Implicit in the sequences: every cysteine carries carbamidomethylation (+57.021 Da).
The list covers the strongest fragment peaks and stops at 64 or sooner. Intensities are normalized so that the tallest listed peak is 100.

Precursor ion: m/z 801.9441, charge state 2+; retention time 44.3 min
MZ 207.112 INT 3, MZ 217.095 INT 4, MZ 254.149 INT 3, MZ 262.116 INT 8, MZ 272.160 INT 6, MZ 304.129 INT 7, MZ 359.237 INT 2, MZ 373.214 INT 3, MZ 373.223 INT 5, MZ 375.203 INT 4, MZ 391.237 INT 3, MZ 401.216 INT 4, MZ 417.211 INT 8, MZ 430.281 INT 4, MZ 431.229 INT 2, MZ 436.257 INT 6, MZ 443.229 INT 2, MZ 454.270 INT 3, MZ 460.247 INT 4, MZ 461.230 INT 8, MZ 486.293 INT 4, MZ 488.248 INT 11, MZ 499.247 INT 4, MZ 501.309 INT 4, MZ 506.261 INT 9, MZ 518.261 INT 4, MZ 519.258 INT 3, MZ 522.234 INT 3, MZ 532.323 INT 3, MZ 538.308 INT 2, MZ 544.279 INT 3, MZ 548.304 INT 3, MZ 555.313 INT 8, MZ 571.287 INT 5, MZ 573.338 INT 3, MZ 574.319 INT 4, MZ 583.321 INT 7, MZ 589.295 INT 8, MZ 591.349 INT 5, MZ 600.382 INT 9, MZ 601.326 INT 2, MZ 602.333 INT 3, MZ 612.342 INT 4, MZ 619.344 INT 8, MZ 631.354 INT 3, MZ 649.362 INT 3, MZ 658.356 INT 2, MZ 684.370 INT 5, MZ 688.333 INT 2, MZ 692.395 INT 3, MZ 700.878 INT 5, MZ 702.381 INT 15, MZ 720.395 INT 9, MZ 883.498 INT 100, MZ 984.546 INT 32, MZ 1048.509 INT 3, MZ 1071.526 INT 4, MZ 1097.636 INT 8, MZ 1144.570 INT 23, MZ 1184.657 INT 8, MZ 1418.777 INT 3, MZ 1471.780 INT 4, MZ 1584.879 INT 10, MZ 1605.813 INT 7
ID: LASFSLTPADVAAAIR, probability 99%
Molecular formula: C72H119N19O22 | Precursor mass error: -2.5 ppm | Explained intensity: 56% | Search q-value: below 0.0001 | Protein: Efflux pump membrane transporter (acrB2, A0A0H3C4R5) | Residues: 194-209 | Observed mass: 1601.874 Da | Order taken from the database: L1-A2, P8-D10, A14-R16
Assigned peaks:
- 359.237: y3 +AIR
- 430.281: y4 +A
- 501.309: y5 +A
- 600.382: y6 +V
- 883.498: y9 +PAD
- 984.546: y10 +T
- 1097.636: y11 +L
- 1184.657: y12 +S
- 1418.777: y14 +SF
- 272.160: b3 +LAS
- 506.261: b5 +FS
- 619.344: b6 +L
- 720.395: b7 +T
- 700.878: y14-H2O^2+
- 1471.780: y15-H2O
- 254.149: b3-H2O
- 401.216: b4-H2O
- 488.248: b5-H2O
- 601.326: b6-H2O
- 702.381: b7-H2O
- 591.349: a6
- 692.395: a7

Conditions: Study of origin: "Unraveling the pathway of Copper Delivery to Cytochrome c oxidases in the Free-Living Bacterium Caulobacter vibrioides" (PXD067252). The biological source of the sample is Caulobacter vibrioides NA1000. The sample: strain: NA1000; material: whole cells. Enzymatic digestion was performed using trypsin. Instrument = timsTOF Pro.